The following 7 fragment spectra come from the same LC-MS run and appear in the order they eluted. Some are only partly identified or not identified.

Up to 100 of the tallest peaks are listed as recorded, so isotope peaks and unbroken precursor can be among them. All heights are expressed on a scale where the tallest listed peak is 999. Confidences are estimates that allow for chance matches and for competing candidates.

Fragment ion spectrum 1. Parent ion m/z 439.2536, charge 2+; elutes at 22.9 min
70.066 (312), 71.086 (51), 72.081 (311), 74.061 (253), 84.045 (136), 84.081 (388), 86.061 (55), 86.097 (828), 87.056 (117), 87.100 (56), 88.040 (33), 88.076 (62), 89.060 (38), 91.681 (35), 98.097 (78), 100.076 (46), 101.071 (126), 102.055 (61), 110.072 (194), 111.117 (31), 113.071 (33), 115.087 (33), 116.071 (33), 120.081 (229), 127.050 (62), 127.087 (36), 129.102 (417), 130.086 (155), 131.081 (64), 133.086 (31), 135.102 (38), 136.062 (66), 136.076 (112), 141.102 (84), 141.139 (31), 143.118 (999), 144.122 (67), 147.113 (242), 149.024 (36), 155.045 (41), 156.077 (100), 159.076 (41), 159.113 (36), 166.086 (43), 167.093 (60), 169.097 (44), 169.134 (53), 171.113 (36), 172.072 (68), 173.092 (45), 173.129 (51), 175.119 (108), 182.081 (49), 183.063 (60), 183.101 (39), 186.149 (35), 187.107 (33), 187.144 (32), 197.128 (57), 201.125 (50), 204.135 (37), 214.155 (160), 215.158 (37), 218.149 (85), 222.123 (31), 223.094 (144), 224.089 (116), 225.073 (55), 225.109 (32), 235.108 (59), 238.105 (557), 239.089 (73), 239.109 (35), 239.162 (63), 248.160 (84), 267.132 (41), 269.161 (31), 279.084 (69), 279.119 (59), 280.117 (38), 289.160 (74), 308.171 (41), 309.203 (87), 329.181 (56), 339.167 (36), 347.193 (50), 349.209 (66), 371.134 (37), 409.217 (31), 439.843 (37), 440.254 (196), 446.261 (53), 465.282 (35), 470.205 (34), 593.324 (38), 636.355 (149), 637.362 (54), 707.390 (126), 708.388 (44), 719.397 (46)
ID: (cam)-LASSLTTK (confidence 70%)
Assignments: immonium T 74.061 | immonium K-NH3 84.081 | immonium L/I 86.097 | immonium L/I isotope 87.100 | y1-H2O 129.102 | y1-NH3 130.086 | a1 143.118 | a1 isotope 144.122 | y1 147.113 | b1 171.113 | a2 214.155 | a2 isotope 215.158 | y2 248.160 | b3 329.181 | y3 349.209 | y6 636.355 | y6 isotope 637.362 | y7 707.390 | y7 isotope 708.388

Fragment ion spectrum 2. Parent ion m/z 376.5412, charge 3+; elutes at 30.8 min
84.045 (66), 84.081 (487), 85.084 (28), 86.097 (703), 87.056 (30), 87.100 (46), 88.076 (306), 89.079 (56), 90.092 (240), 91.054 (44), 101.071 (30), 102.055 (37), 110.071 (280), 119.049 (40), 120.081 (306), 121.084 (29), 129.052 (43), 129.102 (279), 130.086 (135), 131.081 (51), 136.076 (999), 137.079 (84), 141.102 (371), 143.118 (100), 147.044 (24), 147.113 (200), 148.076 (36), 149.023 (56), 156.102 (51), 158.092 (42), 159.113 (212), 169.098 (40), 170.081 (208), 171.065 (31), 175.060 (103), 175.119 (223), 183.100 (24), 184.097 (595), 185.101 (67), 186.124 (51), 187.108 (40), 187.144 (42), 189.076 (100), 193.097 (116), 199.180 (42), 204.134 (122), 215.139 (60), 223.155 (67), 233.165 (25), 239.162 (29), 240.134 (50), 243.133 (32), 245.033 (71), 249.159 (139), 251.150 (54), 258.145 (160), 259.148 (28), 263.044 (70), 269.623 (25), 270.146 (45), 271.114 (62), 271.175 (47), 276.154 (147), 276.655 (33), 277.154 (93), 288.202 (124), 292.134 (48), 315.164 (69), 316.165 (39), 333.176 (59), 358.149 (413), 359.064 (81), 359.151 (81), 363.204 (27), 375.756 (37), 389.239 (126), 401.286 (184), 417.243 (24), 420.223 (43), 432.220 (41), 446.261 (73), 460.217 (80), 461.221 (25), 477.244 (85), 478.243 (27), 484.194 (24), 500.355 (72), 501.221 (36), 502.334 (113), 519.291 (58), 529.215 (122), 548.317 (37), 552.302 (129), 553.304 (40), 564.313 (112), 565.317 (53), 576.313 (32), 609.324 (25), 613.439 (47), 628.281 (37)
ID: (cam)-KFSGVYLEK (confidence 70%)
Assignments: immonium E-H2O 84.045 | immonium K-NH3 84.081 | immonium K-NH3 isotope 85.084 | immonium L/I 86.097 | immonium L/I isotope 87.100 | immonium E 102.055 | immonium F 120.081 | immonium F isotope 121.084 | y1-H2O 129.102 | y1-NH3 130.086 | immonium Y 136.076 | immonium Y isotope 137.079 | y1 147.113 | b2-H2O++ 158.092 | b1 186.124 | y2-H2O 258.145 | y2-H2O isotope 259.148 | y2 276.154 | y3 389.239 | b3 420.223 | b4-NH3 460.217 | b4-NH3 isotope 461.221 | b4 477.244 | b4 isotope 478.243 | a5 548.317 | y4 552.302 | y4 isotope 553.304 | b5 576.313

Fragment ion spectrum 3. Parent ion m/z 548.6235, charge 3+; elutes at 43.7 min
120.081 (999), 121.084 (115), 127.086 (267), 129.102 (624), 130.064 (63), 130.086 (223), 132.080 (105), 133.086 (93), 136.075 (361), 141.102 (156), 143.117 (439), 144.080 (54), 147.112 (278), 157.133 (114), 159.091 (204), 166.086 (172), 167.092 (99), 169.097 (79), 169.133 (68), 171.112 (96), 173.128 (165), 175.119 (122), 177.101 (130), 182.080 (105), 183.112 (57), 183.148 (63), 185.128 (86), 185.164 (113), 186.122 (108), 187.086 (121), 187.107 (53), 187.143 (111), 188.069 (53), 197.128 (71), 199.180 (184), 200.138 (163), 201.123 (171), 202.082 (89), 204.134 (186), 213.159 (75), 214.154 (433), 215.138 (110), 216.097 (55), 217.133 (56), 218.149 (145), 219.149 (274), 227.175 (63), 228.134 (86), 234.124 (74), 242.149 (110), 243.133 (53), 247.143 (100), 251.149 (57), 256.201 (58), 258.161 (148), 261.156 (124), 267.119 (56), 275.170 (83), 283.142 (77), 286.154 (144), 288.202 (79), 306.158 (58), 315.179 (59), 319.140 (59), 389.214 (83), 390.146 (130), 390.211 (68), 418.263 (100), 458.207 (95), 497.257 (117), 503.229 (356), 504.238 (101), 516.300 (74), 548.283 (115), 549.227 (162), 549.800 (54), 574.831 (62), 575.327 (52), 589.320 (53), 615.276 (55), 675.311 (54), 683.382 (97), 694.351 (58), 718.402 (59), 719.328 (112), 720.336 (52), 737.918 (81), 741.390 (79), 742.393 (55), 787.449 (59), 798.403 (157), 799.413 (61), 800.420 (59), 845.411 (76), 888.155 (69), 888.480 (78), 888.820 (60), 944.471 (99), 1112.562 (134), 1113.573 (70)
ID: VWFVSNIDGTH(cam)IAK (confidence 35%)
Assignments: immonium F 120.081 | immonium F isotope 121.084 | y1-H2O 129.102 | y1-NH3 130.086 | y1 147.112 | immonium W 159.091 | y2-H2O 200.138 | y2-NH3 201.123 | y2 218.149 | a2 258.161 | b2 286.154 | y6 683.382 | y7 798.403 | y7 isotope 799.413 | y7 2nd isotope 800.420 | y10 1112.562 | y10 isotope 1113.573

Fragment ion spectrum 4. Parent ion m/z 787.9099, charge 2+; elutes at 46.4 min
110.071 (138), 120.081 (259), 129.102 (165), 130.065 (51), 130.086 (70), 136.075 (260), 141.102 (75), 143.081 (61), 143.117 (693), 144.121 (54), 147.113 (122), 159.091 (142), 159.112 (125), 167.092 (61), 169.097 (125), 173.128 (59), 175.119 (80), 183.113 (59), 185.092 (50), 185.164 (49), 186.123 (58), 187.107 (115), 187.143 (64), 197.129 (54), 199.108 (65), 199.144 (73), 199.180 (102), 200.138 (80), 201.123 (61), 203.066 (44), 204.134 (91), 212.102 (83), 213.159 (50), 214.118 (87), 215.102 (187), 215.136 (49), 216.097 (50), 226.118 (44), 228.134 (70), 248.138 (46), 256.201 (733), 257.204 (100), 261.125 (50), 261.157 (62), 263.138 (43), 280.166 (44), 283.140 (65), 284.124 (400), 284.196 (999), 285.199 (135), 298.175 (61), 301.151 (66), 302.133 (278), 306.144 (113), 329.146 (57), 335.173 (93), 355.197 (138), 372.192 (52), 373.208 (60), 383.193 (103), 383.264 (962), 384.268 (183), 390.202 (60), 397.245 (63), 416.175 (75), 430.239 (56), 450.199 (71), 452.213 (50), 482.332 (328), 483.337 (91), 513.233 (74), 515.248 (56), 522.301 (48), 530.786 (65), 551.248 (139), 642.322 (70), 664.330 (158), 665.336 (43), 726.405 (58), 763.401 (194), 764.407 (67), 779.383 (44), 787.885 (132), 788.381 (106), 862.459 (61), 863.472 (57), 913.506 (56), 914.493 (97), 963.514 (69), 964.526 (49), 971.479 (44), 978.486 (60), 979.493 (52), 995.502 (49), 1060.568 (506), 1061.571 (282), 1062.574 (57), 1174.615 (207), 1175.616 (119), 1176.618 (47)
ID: VN(deam)SVNPTVVLTDMGK (confidence 99%)
Assignments: y1-H2O 129.102 | y1-NH3 130.086 | y1 147.113 | y2-H2O 186.123 | a2 187.107 | y2 204.134 | b2 215.102 | int(PTV-H2O) 280.166 | int(SVN-H2O) 283.140 | b3-H2O 284.124 | int(PTV) 298.175 | int(SVN) 301.151 | b3 302.133 | y3 335.173 | b4-H2O 383.193 | int(PTVV) 397.245 | int(N(deam)SVN) 416.175 | y4 450.199 | b5 515.248 | y10++ 530.786 | y5 551.248 | y6 664.330 | y6 isotope 665.336 | y7 763.401 | y7 isotope 764.407 | y8 862.459 | y9 963.514 | y10 1060.568 | y10 isotope 1061.571 | y10 2nd isotope 1062.574 | y11 1174.615 | y11 isotope 1175.616 | y11 2nd isotope 1176.618

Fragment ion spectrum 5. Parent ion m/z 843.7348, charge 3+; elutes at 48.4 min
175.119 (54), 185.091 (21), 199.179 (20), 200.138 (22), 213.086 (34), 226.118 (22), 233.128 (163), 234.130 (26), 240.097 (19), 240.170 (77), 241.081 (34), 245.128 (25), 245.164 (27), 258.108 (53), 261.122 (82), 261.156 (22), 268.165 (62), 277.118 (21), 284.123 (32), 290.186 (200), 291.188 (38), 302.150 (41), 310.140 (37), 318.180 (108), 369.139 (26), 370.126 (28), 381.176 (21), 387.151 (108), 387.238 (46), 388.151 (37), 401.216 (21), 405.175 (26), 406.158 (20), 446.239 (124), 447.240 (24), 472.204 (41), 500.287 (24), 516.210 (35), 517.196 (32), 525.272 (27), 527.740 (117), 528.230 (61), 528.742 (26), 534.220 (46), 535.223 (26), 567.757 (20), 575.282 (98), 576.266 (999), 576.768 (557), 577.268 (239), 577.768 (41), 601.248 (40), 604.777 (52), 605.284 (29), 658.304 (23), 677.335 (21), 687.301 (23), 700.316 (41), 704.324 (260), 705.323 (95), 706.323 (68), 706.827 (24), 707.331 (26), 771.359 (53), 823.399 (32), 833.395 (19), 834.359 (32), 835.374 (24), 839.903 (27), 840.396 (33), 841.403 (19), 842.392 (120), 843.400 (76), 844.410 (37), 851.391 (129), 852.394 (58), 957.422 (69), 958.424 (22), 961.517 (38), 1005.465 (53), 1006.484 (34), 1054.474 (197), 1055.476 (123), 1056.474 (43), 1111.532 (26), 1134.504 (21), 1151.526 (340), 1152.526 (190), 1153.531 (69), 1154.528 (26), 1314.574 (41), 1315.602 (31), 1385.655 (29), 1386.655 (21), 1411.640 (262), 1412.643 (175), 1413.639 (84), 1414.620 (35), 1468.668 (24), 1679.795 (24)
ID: no peptide assigned

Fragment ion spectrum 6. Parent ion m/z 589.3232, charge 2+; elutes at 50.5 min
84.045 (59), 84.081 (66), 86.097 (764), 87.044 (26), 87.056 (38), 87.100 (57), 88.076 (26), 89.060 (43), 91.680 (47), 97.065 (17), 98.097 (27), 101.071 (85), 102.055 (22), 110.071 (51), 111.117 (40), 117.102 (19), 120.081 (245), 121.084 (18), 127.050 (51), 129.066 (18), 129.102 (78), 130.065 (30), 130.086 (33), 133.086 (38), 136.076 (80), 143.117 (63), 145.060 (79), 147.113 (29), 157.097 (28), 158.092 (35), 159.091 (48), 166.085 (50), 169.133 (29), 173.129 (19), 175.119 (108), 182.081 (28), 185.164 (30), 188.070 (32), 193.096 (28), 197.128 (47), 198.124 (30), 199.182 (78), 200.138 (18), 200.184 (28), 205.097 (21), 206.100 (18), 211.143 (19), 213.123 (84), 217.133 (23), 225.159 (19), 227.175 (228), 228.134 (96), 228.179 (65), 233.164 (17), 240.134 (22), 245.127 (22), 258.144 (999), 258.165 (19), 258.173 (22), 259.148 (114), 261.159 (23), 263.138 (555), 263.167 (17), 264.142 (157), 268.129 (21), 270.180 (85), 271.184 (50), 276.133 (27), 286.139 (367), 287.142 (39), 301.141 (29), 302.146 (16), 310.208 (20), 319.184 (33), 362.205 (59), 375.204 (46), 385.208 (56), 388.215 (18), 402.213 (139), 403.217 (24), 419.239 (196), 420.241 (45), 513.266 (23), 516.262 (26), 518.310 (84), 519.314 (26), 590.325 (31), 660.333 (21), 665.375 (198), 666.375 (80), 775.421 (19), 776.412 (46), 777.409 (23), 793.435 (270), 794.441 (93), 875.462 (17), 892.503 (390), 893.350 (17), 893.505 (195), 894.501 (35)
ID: (cam)-DIVQFVPFR (confidence 80%); or D(cam)IVQFVPFR (confidence 5%)
Localization is not certain.
Assignments under the best match: immonium Q-NH3 84.045 | immonium L/I 86.097 | immonium L/I isotope 87.100 | immonium Q 101.071 | immonium F 120.081 | immonium F isotope 121.084 | a1 145.060 | y1-NH3 158.092 | int(VP-CO) 169.133 | y1 175.119 | int(VP) 197.128 | int(VQ-CO) 200.138 | int(PF-CO) 217.133 | int(VQ) 228.134 | int(PF) 245.127 | a2 258.144 | a2 isotope 259.148 | b2-H2O 268.129 | int(QF) 276.133 | b2 286.139 | b2 isotope 287.142 | int(VQF) 375.204 | b3 385.208 | y3-NH3 402.213 | y3-NH3 isotope 403.217 | y3 419.239 | y3 isotope 420.241 | b4 513.266 | y4 518.310 | y4 isotope 519.314 | b5 660.333 | y5 665.375 | y5 isotope 666.375 | y6-NH3 776.412 | y6-NH3 isotope 777.409 | y6 793.435 | y6 isotope 794.441 | y7 892.503 | y7 isotope 893.505 | y7 2nd isotope 894.501

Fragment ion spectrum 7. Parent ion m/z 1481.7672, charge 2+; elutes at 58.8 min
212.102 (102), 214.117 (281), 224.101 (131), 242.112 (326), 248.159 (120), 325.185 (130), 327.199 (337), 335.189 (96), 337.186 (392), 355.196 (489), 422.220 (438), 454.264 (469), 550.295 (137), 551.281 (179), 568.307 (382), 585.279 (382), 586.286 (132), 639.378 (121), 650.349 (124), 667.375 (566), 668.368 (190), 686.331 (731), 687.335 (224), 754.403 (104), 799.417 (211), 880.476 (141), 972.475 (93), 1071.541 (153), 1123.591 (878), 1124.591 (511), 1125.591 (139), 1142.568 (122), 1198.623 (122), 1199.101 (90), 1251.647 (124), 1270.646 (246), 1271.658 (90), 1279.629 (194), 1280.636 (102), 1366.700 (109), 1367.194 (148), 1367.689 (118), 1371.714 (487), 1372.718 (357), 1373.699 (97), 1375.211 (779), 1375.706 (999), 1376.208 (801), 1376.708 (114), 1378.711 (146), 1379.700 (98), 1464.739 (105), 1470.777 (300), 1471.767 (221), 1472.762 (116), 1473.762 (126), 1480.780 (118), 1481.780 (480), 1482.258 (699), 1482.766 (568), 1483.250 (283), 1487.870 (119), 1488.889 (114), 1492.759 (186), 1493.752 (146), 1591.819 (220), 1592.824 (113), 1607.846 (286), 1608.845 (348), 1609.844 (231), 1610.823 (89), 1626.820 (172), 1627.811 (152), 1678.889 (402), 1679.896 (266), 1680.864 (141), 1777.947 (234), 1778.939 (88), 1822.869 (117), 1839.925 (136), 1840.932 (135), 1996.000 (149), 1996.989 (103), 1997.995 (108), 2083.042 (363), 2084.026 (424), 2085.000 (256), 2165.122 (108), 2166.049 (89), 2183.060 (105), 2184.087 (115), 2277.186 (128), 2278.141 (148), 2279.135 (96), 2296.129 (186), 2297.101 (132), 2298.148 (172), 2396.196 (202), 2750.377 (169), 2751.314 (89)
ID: (cam)-GVPGSIVNVSSMVAHVTFPNLITYSSTK (confidence 65%)
Assignments: int(PN) 212.102 | b2 214.117 | int(PGS-H2O) 224.101 | int(PGS) 242.112 | y2 248.159 | int(PNL) 325.185 | int(IVN) 327.199 | y3 335.189 | int(PGSI) 355.196 | y4 422.220 | int(PGSIV) 454.264 | b6-H2O 550.295 | b6 568.307 | y5 585.279 | y5 isotope 586.286 | a7 639.378 | b7 667.375 | y6 686.331 | y6 isotope 687.335 | y7 799.417 | b9 880.476 | y10 1123.591 | y10 isotope 1124.591 | y10 2nd isotope 1125.591 | y11 1270.646 | y11 isotope 1271.658 | y26-NH3++ 1366.700 | y26-NH3++ isotope 1367.194 | y26-NH3++ 2nd isotope 1367.689 | y12 1371.714 | y12 isotope 1372.718 | y26++ 1375.211 | y26++ isotope 1375.706 | y26++ 2nd isotope 1376.208 | y26++ 3rd isotope 1376.708 | y13 1470.777 | b15 1492.759 | b15 isotope 1493.752 | b16 1591.819 | b16 isotope 1592.824 | y14 1607.846 | y14 isotope 1608.845 | y14 2nd isotope 1609.844 | y15 1678.889 | y15 isotope 1679.896 | y16 1777.947 | y16 isotope 1778.939 | b18 1839.925 | b18 isotope 1840.932 | y18 1996.000 | y18 isotope 1996.989 | y18 2nd isotope 1997.995 | y19 2083.042 | y20-NH3 2165.122 | b22 2277.186 | y21-H2O 2278.141 | y21-H2O isotope 2279.135 | y21 2296.129

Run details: The sample: material: lung. Digestion: trypsin. Dissociation method: HCD.